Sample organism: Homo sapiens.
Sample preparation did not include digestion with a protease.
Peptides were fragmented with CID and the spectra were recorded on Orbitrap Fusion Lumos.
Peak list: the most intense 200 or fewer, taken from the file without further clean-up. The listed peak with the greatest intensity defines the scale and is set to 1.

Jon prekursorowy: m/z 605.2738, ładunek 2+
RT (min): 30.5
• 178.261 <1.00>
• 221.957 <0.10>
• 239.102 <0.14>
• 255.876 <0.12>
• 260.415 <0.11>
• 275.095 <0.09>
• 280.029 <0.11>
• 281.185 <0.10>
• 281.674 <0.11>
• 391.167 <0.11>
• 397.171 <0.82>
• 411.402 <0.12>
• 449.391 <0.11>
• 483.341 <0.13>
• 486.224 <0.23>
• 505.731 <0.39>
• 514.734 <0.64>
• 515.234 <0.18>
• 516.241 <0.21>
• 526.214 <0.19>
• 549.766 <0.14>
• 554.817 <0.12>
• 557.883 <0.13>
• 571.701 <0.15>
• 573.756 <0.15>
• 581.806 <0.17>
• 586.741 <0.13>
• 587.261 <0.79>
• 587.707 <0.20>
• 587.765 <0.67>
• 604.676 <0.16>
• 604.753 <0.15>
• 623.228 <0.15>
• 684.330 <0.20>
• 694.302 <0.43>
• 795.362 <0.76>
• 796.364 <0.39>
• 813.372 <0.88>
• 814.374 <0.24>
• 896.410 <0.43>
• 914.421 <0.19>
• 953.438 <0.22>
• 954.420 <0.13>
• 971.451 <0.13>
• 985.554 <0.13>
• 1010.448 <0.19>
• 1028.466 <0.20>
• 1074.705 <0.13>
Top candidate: ETREPAETGGY (near certain)
PTMs: none; Formula: C50H76N14O21; Matched intensity: 55%; Bonds covered: 6 of 10; Source protein: Zinc finger protein 428 (ZNF428, Q96B54); Residues: 3-13; Measured neutral mass: 1208.533 Da
Annotated peaks: y2 (239.102), y4 (397.171), y5 (526.214), y7 (694.302), b4 (516.241), b6 (684.330), b7 (813.372), b8 (914.421), b9++ (486.224), b10 (1028.466), b10++ (514.734), b7-H2O (795.362), b8-H2O (896.410), b9-H2O (953.438), b9-NH3 (954.420), b10-H2O (1010.448), b10-H2O++ (505.731), b10++ 13C (515.234), b7-H2O 13C (796.364), b7 13C (814.374)